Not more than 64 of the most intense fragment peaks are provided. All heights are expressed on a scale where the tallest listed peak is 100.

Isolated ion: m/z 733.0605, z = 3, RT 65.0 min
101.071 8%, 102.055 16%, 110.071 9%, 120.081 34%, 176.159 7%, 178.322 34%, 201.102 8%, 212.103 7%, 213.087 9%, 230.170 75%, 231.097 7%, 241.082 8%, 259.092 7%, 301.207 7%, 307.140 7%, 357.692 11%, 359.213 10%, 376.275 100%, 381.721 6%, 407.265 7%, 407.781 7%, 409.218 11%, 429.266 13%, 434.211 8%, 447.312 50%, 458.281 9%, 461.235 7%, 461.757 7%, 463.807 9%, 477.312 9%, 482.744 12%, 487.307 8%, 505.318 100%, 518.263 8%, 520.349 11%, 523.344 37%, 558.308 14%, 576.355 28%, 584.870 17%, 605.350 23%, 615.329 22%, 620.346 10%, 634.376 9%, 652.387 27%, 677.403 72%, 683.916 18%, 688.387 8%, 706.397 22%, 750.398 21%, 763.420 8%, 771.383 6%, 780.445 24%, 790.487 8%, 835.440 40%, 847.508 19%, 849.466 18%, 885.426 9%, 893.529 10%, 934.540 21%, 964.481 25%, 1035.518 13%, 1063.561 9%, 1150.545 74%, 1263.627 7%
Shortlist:
- (tmt)-EVFTEQ(deam)ADLSGITEAK(tmt) [confident, 99%]
Chemical formula: C91[13C]8H159N19[15N]2O34
Theoretical neutral mass: 2196.1567 Da
Mass error: +1.3 ppm
Cleavages seen: 15 of 15
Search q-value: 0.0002
Source protein: Serine (or cysteine) peptidase inhibitor, clade A, member 3K (Serpina3k, A0A0R4J0I1)
Observed mass: 2196.160 Da
Residues the ladder does not order: none
Fragment ions:
102.06 → immonium E
120.08 → immonium F
213.09 → int TE-H2O
230.17 → whole tag
231.10 → int TE
241.08 → int EQ(deam)-H2O
259.09 → int EQ(deam)
359.21 → b1+
376.28 → y1+
447.31 → y2+
458.28 → b2+
576.36 → y3+
605.35 → b3+
677.40 → y4+
688.39 → b4-H2O+
706.40 → b4+
790.49 → y5+
835.44 → b5+
847.51 → y6+
934.54 → y7+
964.48 → b6+
1035.52 → b7+
1150.55 → b8+
1263.63 → b9+

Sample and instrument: The material is from Mus musculus. Conditions of this sample: strain: C57BL/6J; material: quadriceps muscle; extract: TiO2 phosphopeptide enrichment (acetyl-lysine flow-through); sex: female; mixed groups: young, aged, aged + Corylin, pooled reference. Cleavage enzyme: trypsin. Acquisition instrument: Orbitrap Fusion Lumos.